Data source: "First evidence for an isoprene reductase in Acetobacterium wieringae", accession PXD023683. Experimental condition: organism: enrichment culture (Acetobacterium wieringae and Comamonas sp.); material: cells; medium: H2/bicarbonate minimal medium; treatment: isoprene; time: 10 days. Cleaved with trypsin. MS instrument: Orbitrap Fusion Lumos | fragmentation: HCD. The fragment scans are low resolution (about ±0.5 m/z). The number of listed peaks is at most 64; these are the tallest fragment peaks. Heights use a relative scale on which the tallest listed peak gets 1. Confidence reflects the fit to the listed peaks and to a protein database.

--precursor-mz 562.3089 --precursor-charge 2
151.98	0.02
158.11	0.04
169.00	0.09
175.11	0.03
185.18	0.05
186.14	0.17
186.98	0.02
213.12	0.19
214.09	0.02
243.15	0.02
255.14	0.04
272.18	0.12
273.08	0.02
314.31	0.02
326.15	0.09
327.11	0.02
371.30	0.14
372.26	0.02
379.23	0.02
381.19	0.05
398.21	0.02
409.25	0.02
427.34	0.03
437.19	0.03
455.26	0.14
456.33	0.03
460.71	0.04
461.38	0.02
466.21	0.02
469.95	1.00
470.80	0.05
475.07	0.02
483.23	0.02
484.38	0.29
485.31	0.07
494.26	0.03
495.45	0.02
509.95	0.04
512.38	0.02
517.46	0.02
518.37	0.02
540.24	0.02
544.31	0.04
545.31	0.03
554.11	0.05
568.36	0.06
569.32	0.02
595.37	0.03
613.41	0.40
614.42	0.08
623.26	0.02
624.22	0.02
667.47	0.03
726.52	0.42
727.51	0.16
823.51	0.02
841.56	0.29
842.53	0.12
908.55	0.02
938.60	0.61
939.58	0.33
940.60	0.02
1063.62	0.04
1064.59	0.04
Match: ANPDLEIVPR
Certainty: firm
Mods: none | Calculated monoisotopic mass: 1122.6033 Da | Precursor error: -0.1 ppm | Explained intensity: 75% | Bonds covered: 8 of 9 | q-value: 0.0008 | Residues whose order the peaks leave open: A1-N2
Assignments:
* 175.11 = y(1)
* 272.18 = y(2)
* 371.30 = y(3)
* 484.38 = y(4)
* 613.41 = y(5)
* 726.52 = y(6)
* 841.56 = y(7)
* 938.60 = y(8)
* 469.95 = y(8)(2+)
* 186.14 = b(2)
* 398.21 = b(4)
* 595.37 = y(5)-H2O
* 823.51 = y(7)-H2O
* 169.00 = b(2)-NH3
* 381.19 = b(4)-NH3
* 494.26 = b(5)-NH3
* 372.26 = y(3) M+1
* 485.31 = y(4) M+1
* 614.42 = y(5) M+1
* 727.51 = y(6) M+1
* 842.53 = y(7) M+1
* 939.58 = y(8) M+1